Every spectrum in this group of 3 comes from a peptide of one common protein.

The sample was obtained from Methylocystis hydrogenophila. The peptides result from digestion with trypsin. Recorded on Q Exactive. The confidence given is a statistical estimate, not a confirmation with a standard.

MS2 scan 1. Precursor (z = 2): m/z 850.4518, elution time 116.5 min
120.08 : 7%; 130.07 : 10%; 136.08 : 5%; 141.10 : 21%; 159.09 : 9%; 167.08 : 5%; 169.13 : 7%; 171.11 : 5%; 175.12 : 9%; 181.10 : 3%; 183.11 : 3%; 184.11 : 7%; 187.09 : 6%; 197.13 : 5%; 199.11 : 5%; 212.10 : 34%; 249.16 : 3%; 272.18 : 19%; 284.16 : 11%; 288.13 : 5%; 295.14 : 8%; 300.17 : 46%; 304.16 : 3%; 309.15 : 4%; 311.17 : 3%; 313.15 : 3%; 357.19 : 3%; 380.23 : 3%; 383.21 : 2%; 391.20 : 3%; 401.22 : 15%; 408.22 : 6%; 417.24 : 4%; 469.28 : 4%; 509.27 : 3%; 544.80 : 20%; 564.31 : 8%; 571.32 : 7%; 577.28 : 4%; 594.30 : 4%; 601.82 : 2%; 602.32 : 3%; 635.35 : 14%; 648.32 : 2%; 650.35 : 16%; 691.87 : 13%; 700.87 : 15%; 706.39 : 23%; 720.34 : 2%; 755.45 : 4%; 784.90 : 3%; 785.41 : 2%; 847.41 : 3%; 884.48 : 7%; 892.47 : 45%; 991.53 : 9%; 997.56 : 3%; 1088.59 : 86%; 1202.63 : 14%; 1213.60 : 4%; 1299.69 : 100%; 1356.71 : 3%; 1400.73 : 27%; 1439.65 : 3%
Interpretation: IWTPNPVWAAFIER, 99%
What each peak is: 120.08 -> immonium F, 159.09 -> immonium W, 169.13 -> PV-CO internal, 171.11 -> TP-CO internal, 175.12 -> y1, 181.10 -> TP-H2O internal, 184.11 -> PN-CO internal, 197.13 -> PV internal, 199.11 -> TP internal, 212.10 -> PN internal, 272.18 -> a2, 288.13 -> WT internal, 295.14 -> TPN-H2O internal, 300.17 -> b2, 304.16 -> y2, 309.15 -> PNP internal, 311.17 -> NPV internal, 313.15 -> TPN internal, 357.19 -> VWA internal, 383.21 -> b3-H2O, 401.22 -> b3, 408.22 -> PNPV internal, 417.24 -> y3, 544.80 -> y9^2+, 564.31 -> y4, 594.30 -> b5-H2O, 601.82 -> y10^2+, 602.32 -> y10^2+ M+1, 635.35 -> y5, 650.35 -> y11^2+, 691.87 -> y12-H2O^2+, 700.87 -> y12^2+, 706.39 -> y6, 784.90 -> y13-H2O^2+, 892.47 -> y7, 991.53 -> y8, 1088.59 -> y9, 1202.63 -> y10, 1299.69 -> y11, 1400.73 -> y12

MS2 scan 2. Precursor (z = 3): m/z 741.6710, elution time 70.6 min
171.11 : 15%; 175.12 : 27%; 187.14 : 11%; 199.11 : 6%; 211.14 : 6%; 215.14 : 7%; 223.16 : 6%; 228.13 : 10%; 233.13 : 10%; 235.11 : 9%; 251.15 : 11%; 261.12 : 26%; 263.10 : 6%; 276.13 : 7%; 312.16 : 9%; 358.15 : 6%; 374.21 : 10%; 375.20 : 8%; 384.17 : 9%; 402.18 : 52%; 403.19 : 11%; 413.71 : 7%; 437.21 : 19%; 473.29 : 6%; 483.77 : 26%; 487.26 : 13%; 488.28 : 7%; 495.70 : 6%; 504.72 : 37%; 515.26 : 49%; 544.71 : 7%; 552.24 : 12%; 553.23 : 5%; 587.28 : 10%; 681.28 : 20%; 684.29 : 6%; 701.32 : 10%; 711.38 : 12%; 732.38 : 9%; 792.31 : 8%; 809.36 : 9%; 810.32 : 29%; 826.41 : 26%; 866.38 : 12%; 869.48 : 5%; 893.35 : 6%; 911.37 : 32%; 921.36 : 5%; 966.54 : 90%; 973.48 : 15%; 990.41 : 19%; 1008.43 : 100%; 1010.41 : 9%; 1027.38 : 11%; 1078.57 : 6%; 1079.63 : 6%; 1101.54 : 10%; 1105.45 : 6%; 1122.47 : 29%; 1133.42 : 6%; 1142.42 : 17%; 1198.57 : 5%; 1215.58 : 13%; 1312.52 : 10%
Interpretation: YTHIPVDFQNPTEEDFDR, 99%
What each peak is: 171.11 -> PT-CO internal, 175.12 -> y1, 199.11 -> PT internal, 211.14 -> IP internal, 223.16 -> HI-CO internal, 235.11 -> DF-CO internal, 251.15 -> HI internal, 263.10 -> DF internal, 276.13 -> FQ internal, 312.16 -> PVD internal, 384.17 -> b3-H2O, 402.18 -> b3, 413.71 -> b7^2+, 437.21 -> y3, 487.26 -> a4, 504.72 -> y8^2+, 515.26 -> b4, 552.24 -> y4, 587.28 -> PVDFQ internal, 681.28 -> y5, 711.38 -> b6, 792.31 -> y6-H2O, 810.32 -> y6, 826.41 -> b7, 911.37 -> y7, 973.48 -> b8, 990.41 -> y8-H2O, 1008.43 -> y8, 1101.54 -> b9, 1105.45 -> y9-NH3, 1122.47 -> y9, 1215.58 -> b10

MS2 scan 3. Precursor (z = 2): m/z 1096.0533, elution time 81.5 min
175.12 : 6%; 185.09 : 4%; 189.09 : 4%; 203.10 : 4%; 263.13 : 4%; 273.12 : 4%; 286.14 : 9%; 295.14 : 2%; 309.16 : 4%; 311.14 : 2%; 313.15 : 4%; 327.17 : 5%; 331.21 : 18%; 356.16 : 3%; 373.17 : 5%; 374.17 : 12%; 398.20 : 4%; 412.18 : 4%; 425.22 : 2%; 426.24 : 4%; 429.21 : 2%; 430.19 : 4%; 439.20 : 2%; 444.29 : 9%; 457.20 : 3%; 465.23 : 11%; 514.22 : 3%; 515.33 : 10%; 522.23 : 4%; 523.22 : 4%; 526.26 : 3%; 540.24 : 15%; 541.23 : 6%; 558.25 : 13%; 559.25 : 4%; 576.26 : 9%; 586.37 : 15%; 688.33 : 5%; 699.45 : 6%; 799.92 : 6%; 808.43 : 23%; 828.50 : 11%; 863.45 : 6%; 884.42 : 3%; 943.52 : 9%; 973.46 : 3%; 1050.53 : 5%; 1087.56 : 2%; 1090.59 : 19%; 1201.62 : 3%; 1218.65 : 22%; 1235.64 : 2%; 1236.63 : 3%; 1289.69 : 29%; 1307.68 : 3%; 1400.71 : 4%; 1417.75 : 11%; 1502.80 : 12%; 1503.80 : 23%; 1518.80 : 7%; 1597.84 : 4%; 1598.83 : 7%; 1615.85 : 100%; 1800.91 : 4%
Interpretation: TTTSGQPTQAQFDEIAALGVR, 99%
What each peak is: 175.12 -> y1, 185.09 -> b2-H2O, 189.09 -> TS internal, 203.10 -> b2, 273.12 -> SGQ internal, 286.14 -> b3-H2O, 309.16 -> QPT-H2O internal, 327.17 -> QPT internal, 331.21 -> y3, 373.17 -> b4-H2O, 374.17 -> TSGQ internal, 398.20 -> PTQA internal, 429.21 -> TQAQ internal, 430.19 -> b5-H2O, 444.29 -> y4, 515.33 -> y5, 526.26 -> PTQAQ internal, 558.25 -> b6-H2O, 576.26 -> b6, 586.37 -> y6, 699.45 -> y7, 799.92 -> y15-NH3^2+, 808.43 -> y15^2+, 828.50 -> y8, 863.45 -> y16-H2O^2+, 884.42 -> b9-H2O, 943.52 -> y9, 973.46 -> b10, 1090.59 -> y10, 1201.62 -> y11-NH3, 1218.65 -> y11, 1289.69 -> y12, 1400.71 -> y13-NH3, 1417.75 -> y13, 1518.80 -> y14, 1597.84 -> y15-H2O, 1598.83 -> y15-NH3, 1615.85 -> y15

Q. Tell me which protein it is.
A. DSP-PTPase phosphatase fused to NAD+ Kinase domain-containing protein (F7D13_05085, A0ABX6EF94, Methylocystis rosea).

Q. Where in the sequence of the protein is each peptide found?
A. TTTSGQPTQAQFDEIAALGVR (21-41), YTHIPVDFQNPTEEDFDR (69-86), IWTPNPVWAAFIER (134-147).

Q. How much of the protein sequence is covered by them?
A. They cover 34% of the protein, 53 of its 155 residues.